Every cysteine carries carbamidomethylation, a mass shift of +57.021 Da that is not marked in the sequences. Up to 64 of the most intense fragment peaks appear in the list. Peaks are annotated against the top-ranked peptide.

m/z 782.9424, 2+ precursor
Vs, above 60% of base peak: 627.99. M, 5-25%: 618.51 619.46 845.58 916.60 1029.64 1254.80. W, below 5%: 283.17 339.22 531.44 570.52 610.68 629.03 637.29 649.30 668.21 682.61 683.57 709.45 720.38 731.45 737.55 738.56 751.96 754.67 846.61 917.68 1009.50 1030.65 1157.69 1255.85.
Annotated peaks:
531.44	y5
618.51	y6
731.45	y7
845.58	y8
916.60	y9
1029.64	y10
1254.80	y12
627.99	y12++
709.45	y13++
649.30	b5
720.38	b6
283.17	a2
846.61	y8 M+1
917.68	y9 M+1
1030.65	y10 M+1
1255.85	y12 M+1
Assignment: FYPQLANISGTLLK [99%]
Elemental formula: C74H117N17O20
Precursor error: +2.7 ppm
Bonds covered: 8 of 13
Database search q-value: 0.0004
From protein: DUF2779 domain-containing protein (mhp423, Q600N2)

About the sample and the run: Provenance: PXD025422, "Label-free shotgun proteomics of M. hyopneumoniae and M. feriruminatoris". Organisms in this study: Mesomycoplasma hyopneumoniae 232 and Mycoplasma feriruminatoris. Sample conditions: strain: 232; material: cells; medium: Hayflick medium without glucose with 0.5% sodium pyruvate; time: 48 h growth. The peptides come from proteins digested with trypsin. MS instrument: LTQ Orbitrap Velos | fragmentation: CID. Fragment m/z values are accurate only to about 0.5.